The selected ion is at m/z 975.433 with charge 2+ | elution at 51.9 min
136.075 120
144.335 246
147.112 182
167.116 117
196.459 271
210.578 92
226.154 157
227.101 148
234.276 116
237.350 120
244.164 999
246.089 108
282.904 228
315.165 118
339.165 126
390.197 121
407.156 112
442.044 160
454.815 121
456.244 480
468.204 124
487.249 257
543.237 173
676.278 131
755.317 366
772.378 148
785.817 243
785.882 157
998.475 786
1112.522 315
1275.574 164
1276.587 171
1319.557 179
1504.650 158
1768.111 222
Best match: LSNMNDYNPESTQPDPK (secure)
PTMs: none
Matched intensity: 55%
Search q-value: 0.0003
Source protein: Tweety family member 1 (leng9, A0A671XMB9)
Position in protein: 271-287
Organism: Sparus aurata
Observed mass: 1948.851 Da
Order not shown by the fragments: L1-N3, N5-D6, P9-E10, S11-Q13, P14-D15
Peak annotations: 244.164 y2+, 998.475 y9+, 456.244 y4+, 1112.522 y10+, 147.112 y1+, 543.237 PESTQ internal, 1276.587 y11+ isotope, 1275.574 y11+, 1504.650 y13+, 226.154 y2-H2O+, 772.378 y7+, 227.101 PE internal, 136.075 imm. Y, 315.165 b3+, 246.089 NM internal

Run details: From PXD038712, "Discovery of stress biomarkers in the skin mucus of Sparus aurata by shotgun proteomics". Sample species: Sparus aurata. Sample conditions: material: skin mucus; treatment: hypoxia. Protease: trypsin. The experiment used Q Exactive as its mass spectrometer.